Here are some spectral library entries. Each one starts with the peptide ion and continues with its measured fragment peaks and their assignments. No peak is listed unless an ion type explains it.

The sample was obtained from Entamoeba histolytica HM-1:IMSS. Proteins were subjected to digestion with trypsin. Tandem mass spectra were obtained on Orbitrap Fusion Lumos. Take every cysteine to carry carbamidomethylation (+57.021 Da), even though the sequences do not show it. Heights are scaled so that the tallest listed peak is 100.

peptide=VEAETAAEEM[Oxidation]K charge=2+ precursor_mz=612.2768
129.102:5 (y(1)-H2O)
173.092:11 (int TA)
183.076:4 (int EA-H2O)
201.087:20 (int EA)
201.123:100 (a(2))
229.118:98 (b(2))
230.149:3 (y(2)-CH4SO)
277.085:3 (int EM[Oxidation])
284.123:5 (int AET-H2O)
294.148:21 (y(2))
300.155:22 (b(3))
302.135:6 (int AET)
312.118:5 (int EAE-H2O)
330.130:5 (int EAE)
359.193:3 (y(3)-CH4SO)
373.172:6 (int AETA)
401.169:3 (int AAEE)
405.181:7 (y(3)-H2O)
423.191:11 (y(3))
429.198:5 (b(4))
488.236:5 (y(4)-CH4SO)
489.215:3 (y(9)-H2O++)
534.221:3 (y(4)-H2O)
552.234:13 (y(4))
559.272:11 (y(5)-CH4SO)
623.270:27 (y(5))
630.309:11 (y(6)-CH4SO)
694.307:23 (y(6))
731.355:28 (y(7)-CH4SO)
795.353:42 (y(7))
860.400:12 (y(8)-CH4SO)
906.386:6 (y(8)-H2O)
924.395:16 (y(8))
931.433:47 (y(9)-CH4SO)
977.420:6 (y(9)-H2O)
995.433:56 (y(9))
1060.476:6 (y(10)-CH4SO)
1106.467:5 (y(10)-H2O)
Probability: 0.99